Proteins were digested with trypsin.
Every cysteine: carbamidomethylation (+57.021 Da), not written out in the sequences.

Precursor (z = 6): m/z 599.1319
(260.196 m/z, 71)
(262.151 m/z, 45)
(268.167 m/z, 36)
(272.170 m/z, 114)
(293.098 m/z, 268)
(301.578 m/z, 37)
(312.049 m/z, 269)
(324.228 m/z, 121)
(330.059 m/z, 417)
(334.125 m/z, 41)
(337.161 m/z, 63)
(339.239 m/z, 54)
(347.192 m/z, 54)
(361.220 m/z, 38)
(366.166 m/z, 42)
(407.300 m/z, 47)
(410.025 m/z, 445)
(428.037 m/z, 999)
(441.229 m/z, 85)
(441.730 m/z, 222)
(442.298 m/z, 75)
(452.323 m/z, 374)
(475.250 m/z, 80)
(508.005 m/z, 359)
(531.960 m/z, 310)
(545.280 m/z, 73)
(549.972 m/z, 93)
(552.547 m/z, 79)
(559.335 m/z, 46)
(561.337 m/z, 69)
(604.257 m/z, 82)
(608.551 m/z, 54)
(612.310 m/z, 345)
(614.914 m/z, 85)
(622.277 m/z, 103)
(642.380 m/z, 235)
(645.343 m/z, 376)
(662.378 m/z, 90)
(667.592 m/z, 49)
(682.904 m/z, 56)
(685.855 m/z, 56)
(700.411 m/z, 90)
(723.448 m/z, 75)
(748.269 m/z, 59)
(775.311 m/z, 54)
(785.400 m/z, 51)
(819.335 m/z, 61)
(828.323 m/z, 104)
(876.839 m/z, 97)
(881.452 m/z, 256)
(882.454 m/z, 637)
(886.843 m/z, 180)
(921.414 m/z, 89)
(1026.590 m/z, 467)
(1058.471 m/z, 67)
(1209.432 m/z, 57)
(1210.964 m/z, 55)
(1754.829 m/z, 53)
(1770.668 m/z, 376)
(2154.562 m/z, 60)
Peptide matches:
1) KVTIAELDGVKPLLITGADDDDDHHGHDHGAAEK (prob. 0.90)
PTMs: none
Formula: C153H241N45O55
Mass error: +0.9 ppm
Matched intensity: 29%
Cleavages seen: 11 of 33
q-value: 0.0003
Fragment assignments:
internal-PLL	324.228
internal-HGAA	337.161
internal-KPL	339.239
y3	347.192
b4	442.298
internal-KPLL	452.323
y5	475.250
y15^3	552.547
y6	612.310
b6	642.380
b13^2	682.904
y15^2	828.323
y16-H2O^2	876.839
y9	921.414
b10	1026.590
y10	1058.471
y16	1770.668